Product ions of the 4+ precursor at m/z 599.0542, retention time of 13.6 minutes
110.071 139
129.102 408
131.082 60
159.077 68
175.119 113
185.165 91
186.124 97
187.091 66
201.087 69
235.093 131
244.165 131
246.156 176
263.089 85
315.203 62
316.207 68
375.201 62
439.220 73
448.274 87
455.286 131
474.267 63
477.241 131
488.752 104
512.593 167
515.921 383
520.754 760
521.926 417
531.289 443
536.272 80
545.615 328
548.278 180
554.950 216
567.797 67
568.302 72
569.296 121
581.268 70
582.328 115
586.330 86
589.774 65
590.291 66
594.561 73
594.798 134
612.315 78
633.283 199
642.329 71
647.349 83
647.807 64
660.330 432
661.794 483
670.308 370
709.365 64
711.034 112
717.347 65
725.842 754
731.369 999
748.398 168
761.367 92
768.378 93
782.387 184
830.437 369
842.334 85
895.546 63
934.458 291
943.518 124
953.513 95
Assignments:
175.119	y_1+
246.156	y_2+
375.201	y_3+
474.267	y_4+
531.289	y_5+
660.330	y_6+
731.369	y_7+
830.437	y_8+
943.518	y_9+
589.774	b_11++
633.283	b_12++
661.794	b_13++
725.842	b_14++
782.387	b_15++
521.926	b_15+++
554.950	b_16+++
594.798	p-NH3++++
186.124	int. GK
201.087	int. AE
Match: RGSGDRYGQNSSGKLVAEGVEAR
Est. probability: 99%
Mods: none; Share of listed intensity explained: 47%; Protein match: Inosine-5'-monophosphate dehydrogenase (guaB, B2UQ38); Measured neutral mass: 2392.188 Da
Probable co-eluting peptide: MMGETVAGSASR (2+, m/z 598.77): b_2+ 263.089, y_5+ 477.241, y_6+ 548.278, y_7+ 647.349, y_8+ 748.398, y_10+ 934.458

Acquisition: The sample under study is from Akkermansia muciniphila ATCC BAA-835. Recorded for this sample: strain: MucT (ATCC BAA-835); material: cells; medium: basal medium; treatment: vehicle control; time: 12 h. Proteins were proteolysed with trypsin. Fragmentation was carried out by HCD, with Orbitrap Exploris 480 as the instrument.